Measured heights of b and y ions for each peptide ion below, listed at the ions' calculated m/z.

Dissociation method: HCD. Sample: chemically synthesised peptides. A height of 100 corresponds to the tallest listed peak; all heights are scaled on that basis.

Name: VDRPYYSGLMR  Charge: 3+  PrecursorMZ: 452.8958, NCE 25
175.119  10 y1
215.103  2 b2
234.632  2 b4^2
282.152  13 y5^2
306.159  17 y2
316.164  6 b5^2
371.204  6 b3
397.695  11 b6^2
419.243  16 y3
441.211  8 b7^2
476.265  67 y4
563.297  100 y5
571.792  22 y9^2
629.306  77 y10^2
631.320  66 b5
726.360  13 y6
794.383  31 b6
881.415  2 b7

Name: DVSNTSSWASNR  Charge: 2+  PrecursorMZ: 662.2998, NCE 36
175.119  22 y1
215.103  54 b2
289.162  7 y2
302.135  9 b3
376.194  37 y3
404.191  1 y7^2
416.178  2 b4
447.231  57 y4
517.225  5 b5
633.310  53 y5
720.342  64 y6
807.374  100 y7
908.422  61 y8
1022.465  31 y9
1109.497  62 y10

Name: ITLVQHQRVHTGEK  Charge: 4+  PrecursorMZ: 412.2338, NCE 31
147.113  19 y1
215.139  39 b2
276.155  4 y2
328.223  2 b3
333.177  10 y3
407.215  2 y10^3
413.730  3 y7^2
434.225  16 y4
440.237  16 y11^3
477.759  14 y8^2
477.932  18 y12^3
511.615  16 y13^3
546.289  46 y9^2
571.283  5 y5
610.318  43 y10^2
659.852  100 y11^2
670.352  3 y6
685.886  2 b12^2
716.394  10 y12^2
826.453  3 y7
954.512  5 y8
1091.570  5 y9

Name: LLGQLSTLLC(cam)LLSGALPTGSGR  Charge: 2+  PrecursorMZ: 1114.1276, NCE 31
175.119  6 y1
227.175  22 b2
232.140  3 y2
284.197  5 b3
412.255  21 b4
525.340  11 b5
574.294  100 y6
687.378  27 y7
713.419  5 b7
758.416  5 y8
815.437  36 y9
826.503  7 b8
902.469  77 y10
1015.553  45 y11
1128.637  28 y12
1212.702  4 b11
1288.668  70 y13
1401.752  55 y14
1514.836  32 y15
1615.884  23 y16
1702.916  36 y17
1816.000  5 y18

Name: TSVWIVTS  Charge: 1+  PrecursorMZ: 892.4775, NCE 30
189.087  6 b2
207.098  11 y2
288.155  43 b3
474.235  100 b4
587.319  49 b5
686.387  14 b6
787.435  5 b7

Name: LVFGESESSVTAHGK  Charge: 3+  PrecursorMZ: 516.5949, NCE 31
147.113  2 y1
204.134  23 y2
213.160  60 b2
257.143  3 y5^2
306.677  2 y6^2
341.193  31 y3
350.193  2 y7^2
360.228  2 b3
393.709  6 y8^2
412.230  17 y4
458.230  2 y9^2
501.746  17 y10^2
513.278  49 y5
546.292  1 b5
566.267  13 y11^2
594.778  38 y12^2
612.346  20 y6
633.324  2 b6
668.312  100 y13^2
699.378  33 y7
717.847  7 y14^2
762.367  1 b7
786.410  69 y8
915.453  26 y9
1002.485  44 y10
1131.528  7 y11
1188.549  16 y12

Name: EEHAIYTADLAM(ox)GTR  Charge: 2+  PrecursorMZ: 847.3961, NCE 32
175.119  9 y1
259.092  1 b2
276.167  2 y2
333.188  8 y3
396.151  90 b3
467.188  100 b4
551.261  6 y5
580.273  42 b5
607.788  2 b11^2
664.345  19 y6
718.354  26 y13^2
743.336  10 b6
779.372  8 y7
782.875  2 y14^2
844.384  3 b7
850.409  14 y8
915.421  1 b8
951.456  29 y9
1030.448  3 b9
1114.520  59 y10
1214.569  1 b11
1227.604  32 y11
1298.641  22 y12
1435.700  2 y13

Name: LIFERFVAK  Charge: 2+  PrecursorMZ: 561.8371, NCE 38
147.113  18 y1
218.150  13 y2
227.175  11 b2
317.218  3 y3
448.753  5 y7^2
464.287  2 y4
505.295  5 y8^2
620.388  7 y5
659.388  12 b5
749.430  13 y6
806.456  10 b6
896.499  100 y7
905.524  9 b7
976.561  5 b8
1009.583  19 y8